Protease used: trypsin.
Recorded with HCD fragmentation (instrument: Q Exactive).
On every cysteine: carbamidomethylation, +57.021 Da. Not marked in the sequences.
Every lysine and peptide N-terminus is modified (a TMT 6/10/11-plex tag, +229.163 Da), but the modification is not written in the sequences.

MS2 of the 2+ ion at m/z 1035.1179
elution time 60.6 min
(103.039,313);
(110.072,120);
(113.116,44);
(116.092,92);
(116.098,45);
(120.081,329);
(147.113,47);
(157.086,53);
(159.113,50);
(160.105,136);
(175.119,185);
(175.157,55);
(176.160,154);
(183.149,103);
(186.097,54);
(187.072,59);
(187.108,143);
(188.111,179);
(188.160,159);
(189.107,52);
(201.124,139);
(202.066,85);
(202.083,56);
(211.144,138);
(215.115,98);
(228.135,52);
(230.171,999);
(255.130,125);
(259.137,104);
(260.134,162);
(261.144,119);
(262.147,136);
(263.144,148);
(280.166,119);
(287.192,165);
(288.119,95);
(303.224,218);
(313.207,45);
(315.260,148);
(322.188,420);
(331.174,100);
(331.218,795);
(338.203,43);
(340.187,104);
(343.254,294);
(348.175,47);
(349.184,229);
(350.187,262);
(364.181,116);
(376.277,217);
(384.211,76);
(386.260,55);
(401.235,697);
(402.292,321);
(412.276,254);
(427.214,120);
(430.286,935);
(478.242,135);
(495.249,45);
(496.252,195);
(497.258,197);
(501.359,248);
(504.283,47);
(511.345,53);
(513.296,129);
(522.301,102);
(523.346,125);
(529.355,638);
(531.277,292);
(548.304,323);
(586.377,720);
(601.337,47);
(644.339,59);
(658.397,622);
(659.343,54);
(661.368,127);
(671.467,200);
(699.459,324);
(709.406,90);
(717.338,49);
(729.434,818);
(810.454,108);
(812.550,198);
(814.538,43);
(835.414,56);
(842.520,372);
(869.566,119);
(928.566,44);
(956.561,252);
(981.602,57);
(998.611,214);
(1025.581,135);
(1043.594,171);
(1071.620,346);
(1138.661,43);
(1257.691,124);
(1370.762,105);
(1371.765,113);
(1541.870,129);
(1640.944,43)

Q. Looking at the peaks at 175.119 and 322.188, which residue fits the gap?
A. Gap of 147.069 observed, consistent with residue mass 147.068 for phenylalanine (F).

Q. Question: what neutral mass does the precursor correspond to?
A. The value is 2068.221 Da, the product of (m/z − 1.00728) and 2.

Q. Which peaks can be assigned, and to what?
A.
m/z 175.119: y1
m/z 322.188: y2
m/z 661.368: y5
m/z 1071.620: y9
m/z 1257.691: y11
m/z 1370.762: y12
m/z 331.218: b1
m/z 430.286: b2
m/z 529.355: b3
m/z 586.377: b4
m/z 699.459: b5
m/z 812.550: b6
m/z 869.566: b7
m/z 998.611: b8
m/z 644.339: y5-NH3
m/z 956.561: y8-H2O
m/z 412.276: b2-H2O
m/z 511.345: b3-H2O
m/z 303.224: a1
m/z 402.292: a2
m/z 501.359: a3
m/z 671.467: a5
m/z 340.187: PLE internal
m/z 120.081: imm. F
m/z 230.171: whole tag
m/z 1371.765: y12 isotope

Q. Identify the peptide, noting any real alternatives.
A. TVVGILGEPVTLPLEFR, very high

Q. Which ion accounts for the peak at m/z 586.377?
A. m/z: 586.377 | Ion: b4 | Description: the first 4 residues (TVVG), charge 1+

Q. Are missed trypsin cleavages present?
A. No.

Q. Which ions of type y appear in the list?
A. y1, y2, y5, y9, y11 and y12.